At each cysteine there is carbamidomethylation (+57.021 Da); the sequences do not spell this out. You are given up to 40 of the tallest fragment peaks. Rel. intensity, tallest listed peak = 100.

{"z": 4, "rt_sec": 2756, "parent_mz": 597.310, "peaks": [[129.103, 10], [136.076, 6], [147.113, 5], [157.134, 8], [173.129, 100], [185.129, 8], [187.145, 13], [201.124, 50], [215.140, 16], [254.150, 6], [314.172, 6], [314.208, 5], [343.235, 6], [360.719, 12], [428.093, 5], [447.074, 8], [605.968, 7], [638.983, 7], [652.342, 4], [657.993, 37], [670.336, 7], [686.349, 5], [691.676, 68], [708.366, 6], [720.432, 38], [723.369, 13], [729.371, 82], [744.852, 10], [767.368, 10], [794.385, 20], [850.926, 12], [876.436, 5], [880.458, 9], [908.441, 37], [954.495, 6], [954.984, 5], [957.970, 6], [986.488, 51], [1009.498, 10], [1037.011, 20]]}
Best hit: TVITGVDIVM(+15.99)NHHLQETSFTK (prob. 90%)
Calculated monoisotopic mass: 2385.1998 Da
Intensity explained: 77%
Backbone bonds with an ion: 9 of 20
Taxon: Homo sapiens
Neutral mass: 2385.211 Da
Stretches of unproven order: T1-V2, M10-T20
Annotated peaks: 129.103: y_1-H2O | 147.113: y_1 | 173.129: a_2 | 187.145: int. IT-CO | 201.124: b_2 | 215.140: int. IT | 314.208: b_3 | 605.968: y_15^3+ | 638.983: y_16^3+ | 657.993: y_17^3+ | 691.676: y_18^3+ | 708.366: b_13-H2O^2+ | 729.371: y_19^3+ | 744.852: y_12^2+ | 794.385: y_13^2+ | 850.926: y_14^2+ | 876.436: y_15-CH4SO^2+ | 908.441: y_15^2+ | 957.970: y_16^2+ | 986.488: y_17^2+ | 1037.011: y_18^2+

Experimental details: Species sampled: Homo sapiens. Precursors were fragmented using HCD.